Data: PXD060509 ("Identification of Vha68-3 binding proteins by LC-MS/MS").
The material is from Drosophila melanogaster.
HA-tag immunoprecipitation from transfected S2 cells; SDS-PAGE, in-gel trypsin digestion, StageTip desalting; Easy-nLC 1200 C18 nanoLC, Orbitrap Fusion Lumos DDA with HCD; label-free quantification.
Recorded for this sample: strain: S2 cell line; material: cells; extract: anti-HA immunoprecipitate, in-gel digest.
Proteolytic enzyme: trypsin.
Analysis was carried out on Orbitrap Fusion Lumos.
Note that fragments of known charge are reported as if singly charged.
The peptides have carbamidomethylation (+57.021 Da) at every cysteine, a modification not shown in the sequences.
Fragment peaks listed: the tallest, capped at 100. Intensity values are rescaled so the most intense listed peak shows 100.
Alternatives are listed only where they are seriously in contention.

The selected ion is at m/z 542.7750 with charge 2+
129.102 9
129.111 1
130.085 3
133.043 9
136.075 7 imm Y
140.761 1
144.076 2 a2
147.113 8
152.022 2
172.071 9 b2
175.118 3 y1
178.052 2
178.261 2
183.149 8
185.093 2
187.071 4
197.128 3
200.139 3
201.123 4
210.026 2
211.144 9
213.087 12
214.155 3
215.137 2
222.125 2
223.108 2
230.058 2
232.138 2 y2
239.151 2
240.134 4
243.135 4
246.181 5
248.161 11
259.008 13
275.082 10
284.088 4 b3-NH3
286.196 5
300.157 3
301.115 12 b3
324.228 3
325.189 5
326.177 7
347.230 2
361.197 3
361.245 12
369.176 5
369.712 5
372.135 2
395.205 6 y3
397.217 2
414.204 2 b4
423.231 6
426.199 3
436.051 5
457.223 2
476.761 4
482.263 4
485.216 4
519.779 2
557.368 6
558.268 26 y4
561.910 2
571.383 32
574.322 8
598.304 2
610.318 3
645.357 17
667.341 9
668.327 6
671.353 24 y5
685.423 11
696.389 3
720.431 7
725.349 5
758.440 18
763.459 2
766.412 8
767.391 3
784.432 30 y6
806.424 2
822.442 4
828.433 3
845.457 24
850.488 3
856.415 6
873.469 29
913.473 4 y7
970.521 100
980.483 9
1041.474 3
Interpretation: NGELLYYGR, near certain
Elemental formula: C49H73N13O15 | Matched intensity: 19% | Bonds covered: 7 of 8 | Observed mass: 1083.535 Da | Order not fixed by the main ion series: N1-G2